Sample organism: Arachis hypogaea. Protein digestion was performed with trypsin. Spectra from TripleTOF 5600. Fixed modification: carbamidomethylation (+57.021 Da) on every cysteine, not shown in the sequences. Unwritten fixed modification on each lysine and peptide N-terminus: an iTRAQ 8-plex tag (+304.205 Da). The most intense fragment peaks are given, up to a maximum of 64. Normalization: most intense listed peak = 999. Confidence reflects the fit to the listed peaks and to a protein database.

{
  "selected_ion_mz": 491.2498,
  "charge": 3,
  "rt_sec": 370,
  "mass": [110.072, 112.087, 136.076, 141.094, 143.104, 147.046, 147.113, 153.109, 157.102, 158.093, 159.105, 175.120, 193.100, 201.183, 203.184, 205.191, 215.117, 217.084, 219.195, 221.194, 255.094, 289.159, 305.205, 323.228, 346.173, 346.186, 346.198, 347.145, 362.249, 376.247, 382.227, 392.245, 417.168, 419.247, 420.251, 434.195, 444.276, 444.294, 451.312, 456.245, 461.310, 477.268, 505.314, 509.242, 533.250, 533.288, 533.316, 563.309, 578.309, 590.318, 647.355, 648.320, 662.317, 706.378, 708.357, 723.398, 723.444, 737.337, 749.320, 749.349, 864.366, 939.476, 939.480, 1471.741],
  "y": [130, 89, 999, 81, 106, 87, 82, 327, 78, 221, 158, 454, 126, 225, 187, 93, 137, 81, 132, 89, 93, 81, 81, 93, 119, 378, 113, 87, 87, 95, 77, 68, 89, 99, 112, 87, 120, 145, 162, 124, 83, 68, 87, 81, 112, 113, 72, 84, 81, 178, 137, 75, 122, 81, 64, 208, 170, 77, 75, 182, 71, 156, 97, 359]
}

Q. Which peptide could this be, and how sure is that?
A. RFDSEVSGDR, secure, 99%

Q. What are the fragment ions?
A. 112.087 [immonium R-NH3] | 158.093 [y1-NH3] | 175.120 [y1] | 417.168 [y4-NH3] | 434.195 [y4] | 461.310 [b1] | 662.317 [y6] | 706.378 [b3-NH3] | 723.398 [b3] | 749.349 [y7] | 864.366 [y8] | 939.480 [b5] | 1471.741 [prec]